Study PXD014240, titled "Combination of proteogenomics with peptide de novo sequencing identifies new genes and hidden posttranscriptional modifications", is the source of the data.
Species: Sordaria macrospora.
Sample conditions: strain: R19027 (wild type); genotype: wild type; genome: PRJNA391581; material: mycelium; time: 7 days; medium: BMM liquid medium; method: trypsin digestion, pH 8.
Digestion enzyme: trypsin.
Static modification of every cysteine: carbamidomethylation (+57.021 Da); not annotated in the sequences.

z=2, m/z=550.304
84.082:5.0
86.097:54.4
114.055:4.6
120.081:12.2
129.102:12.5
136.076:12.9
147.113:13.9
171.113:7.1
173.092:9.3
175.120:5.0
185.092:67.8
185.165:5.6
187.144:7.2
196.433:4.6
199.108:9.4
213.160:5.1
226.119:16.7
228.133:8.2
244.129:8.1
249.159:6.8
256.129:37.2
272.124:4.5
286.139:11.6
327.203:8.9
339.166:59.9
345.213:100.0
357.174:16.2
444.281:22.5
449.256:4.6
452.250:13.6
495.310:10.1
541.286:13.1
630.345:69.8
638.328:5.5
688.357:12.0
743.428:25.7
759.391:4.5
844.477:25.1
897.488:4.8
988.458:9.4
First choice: [+42.0106]-AAATLGEVPTK
Est. probability: 99%
Elemental formula: C48H82N12O17; Share of listed intensity explained: 81%; Backbone bonds with an ion: 8 of 10; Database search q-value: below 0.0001; Protein match: GMP synthase [glutamine-hydrolyzing] (SMACR_09163, A0A8S8ZY63); Protein positions: 2-12; Taxon: Sordaria macrospora
Peak annotations:
84.082,K-NH3 immonium
86.097,L/I immonium
114.055,b_1
129.102,y_1-H2O
147.113,y_1
173.092,int AT
185.092,b_2
199.108,int PT
226.119,int AAT-H2O
228.133,a_3
244.129,int AAT
256.129,b_3
327.203,y_3-H2O
339.166,b_4-H2O
345.213,y_3
357.174,b_4
444.281,y_4
449.256,y_9-H2O++
452.250,b_5-H2O
630.345,y_6
743.428,y_7
844.477,y_8
Looks chimeric with: LGDVYINDAFGTAHR (3+, m/z 550.27): b_2 171.113, y_1 175.120, b_3 286.139, y_5 541.286, y_7 759.391, y_9 988.458